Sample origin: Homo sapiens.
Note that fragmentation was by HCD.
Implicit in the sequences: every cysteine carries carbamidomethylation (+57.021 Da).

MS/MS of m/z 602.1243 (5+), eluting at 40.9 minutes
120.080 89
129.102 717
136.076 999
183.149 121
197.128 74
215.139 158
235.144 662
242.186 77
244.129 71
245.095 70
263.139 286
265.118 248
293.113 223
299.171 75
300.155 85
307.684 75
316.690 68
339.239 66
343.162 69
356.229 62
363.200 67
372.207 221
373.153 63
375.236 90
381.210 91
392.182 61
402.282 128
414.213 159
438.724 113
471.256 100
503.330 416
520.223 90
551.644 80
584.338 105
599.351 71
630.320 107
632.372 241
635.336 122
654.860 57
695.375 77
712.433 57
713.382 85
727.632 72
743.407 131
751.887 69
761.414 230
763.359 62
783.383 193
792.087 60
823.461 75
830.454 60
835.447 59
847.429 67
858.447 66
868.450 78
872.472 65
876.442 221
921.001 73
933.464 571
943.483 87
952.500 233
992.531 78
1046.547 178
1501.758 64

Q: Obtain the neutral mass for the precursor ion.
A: First m/z − 1.00728, then × 5: 3005.585 Da.

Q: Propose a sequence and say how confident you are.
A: VYELDKNLKPIKPM[+15.9949]QFLGDEETVRK 99%

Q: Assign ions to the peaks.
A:
120.080  imm F
129.102  y1-H2O
136.076  imm Y
235.144  a2
242.186  LK internal
244.129  DK internal
245.095  PM[+15.9949] internal
263.139  b2
265.118  YE-CO internal
293.113  YE internal
307.684  y5-H2O^2+
316.690  y5^2+
339.239  LKP internal
356.229  KNL internal
372.207  y6-H2O^2+
373.153  PM[+15.9949]Q internal
381.210  y6^2+
392.182  b3
402.282  y3
438.724  y7^2+
471.256  LDKN internal
503.330  y4
520.223  PM[+15.9949]QF internal
632.372  y5
635.336  y16^3+
743.407  y6-H2O
761.414  y6
783.383  y13^2+
847.429  y14^2+
872.472  y22^3+
876.442  y7
933.464  y8
952.500  y16^2+
1046.547  y9
1501.758  y13-CH4SO

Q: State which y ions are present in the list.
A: y3, y4, y5, y6, y7, y8, y9, y13, y14, y16 and y22.

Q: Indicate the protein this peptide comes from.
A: Phosphoglycerate mutase 1 (PGAM1, P18669), residues 217 to 241.